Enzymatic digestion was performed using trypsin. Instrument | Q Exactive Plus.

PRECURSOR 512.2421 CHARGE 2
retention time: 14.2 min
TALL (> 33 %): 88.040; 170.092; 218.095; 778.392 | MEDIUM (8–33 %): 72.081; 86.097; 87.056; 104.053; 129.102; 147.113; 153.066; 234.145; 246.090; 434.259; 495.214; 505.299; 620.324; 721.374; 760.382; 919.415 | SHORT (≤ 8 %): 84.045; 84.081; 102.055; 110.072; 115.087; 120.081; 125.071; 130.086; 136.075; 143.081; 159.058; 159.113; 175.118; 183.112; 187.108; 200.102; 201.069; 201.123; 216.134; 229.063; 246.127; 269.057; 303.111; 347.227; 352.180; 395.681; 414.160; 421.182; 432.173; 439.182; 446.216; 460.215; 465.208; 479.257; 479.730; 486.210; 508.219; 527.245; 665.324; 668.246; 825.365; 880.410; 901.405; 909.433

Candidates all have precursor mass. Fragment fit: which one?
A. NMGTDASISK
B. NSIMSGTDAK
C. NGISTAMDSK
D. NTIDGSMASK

Select A (NMGTDASISK). Matched b and y ions by option: 11 for A, 3 for B, 3 for C and 3 for D.

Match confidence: very strong, 99%
Fragment annotation: y8 at 778.392 | a2 at 218.095 | Imm-D at 88.040 | b2 at 246.090 | y2 at 234.145 | Imm-M at 104.053 | y6 at 620.324 | y8-18 at 760.382 | y5 at 505.299 | y7 at 721.374 | a1 at 87.056 | y1-18 at 129.102 | y1 at 147.113 | y4 at 434.259 | Imm-L/I at 86.097 | Imm-K-17 at 84.081 | internal SI-18 at 183.112 | b2-17 at 229.063 | y3 at 347.227 | y9-18^2 at 446.216 | y2-18 at 216.134 | internal SI at 201.123 | y1-17 at 130.086 | b3 at 303.111 | y7-18^2 at 352.180 | y9 at 909.433